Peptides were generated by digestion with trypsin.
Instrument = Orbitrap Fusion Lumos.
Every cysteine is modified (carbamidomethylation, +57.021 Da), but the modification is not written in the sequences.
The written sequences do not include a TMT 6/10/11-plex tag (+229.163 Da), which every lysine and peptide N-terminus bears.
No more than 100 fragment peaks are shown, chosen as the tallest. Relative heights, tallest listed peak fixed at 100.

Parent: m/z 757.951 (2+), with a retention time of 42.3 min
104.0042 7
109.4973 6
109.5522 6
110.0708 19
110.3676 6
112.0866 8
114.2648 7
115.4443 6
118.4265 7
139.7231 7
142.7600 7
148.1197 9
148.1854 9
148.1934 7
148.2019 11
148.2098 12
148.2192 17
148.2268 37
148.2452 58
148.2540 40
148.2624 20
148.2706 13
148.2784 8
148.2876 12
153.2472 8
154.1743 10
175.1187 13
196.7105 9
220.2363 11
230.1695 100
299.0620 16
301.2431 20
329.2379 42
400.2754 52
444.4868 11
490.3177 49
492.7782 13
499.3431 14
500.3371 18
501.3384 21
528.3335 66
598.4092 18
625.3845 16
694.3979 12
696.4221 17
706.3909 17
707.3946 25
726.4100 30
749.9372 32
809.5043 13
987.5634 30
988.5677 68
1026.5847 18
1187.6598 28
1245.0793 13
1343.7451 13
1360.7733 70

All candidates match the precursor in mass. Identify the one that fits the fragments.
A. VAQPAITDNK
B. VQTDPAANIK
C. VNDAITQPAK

Pick A, VAQPAITDNK.

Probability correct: 99%
Annotated peaks:
230.1695 → whole tag
301.2431 → a1
329.2379 → b1
400.2754 → b2
490.3177 → y2
500.3371 → a3
528.3335 → b3
625.3845 → b4
696.4221 → b5
706.3909 → y4
809.5043 → b6
987.5634 → y7